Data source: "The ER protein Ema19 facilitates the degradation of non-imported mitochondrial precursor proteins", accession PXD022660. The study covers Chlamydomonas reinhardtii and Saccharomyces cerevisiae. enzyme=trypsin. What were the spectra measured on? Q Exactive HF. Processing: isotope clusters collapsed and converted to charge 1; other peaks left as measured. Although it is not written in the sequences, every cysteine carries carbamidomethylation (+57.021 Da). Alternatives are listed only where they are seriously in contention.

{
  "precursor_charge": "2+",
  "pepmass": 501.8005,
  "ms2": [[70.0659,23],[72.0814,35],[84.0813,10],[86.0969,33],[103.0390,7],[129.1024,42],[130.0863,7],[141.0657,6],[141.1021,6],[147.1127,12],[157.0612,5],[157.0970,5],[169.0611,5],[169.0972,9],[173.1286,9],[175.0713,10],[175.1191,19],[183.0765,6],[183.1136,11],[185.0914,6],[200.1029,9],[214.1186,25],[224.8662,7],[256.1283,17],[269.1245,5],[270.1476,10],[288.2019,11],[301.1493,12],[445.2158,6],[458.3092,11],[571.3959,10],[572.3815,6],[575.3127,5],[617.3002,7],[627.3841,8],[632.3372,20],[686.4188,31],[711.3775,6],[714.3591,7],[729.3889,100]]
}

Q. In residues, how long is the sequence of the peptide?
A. A total of 9 residues.

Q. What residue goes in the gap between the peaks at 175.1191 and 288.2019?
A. The separation is 113.0828, consistent with leucine or isoleucine (L/I) at residue mass 113.0841.

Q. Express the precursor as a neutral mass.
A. In daltons, 1001.586, from (m/z − 1.00728) × 2.

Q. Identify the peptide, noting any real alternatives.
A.
  TSKDIAVLR (99%)

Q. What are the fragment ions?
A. 175.1191 is y1 | 288.2019 is y2 | 458.3092 is y4 | 571.3959 is y5 | 686.4188 is y6 | 72.0814 is V immonium | 84.0813 is K-NH3 immonium | 86.0969 is L/I immonium

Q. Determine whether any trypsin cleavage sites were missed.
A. Uncut after K3; total 1.

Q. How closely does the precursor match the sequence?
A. Using the theoretical m/z of 501.8007, one obtains an error of -0.5 ppm.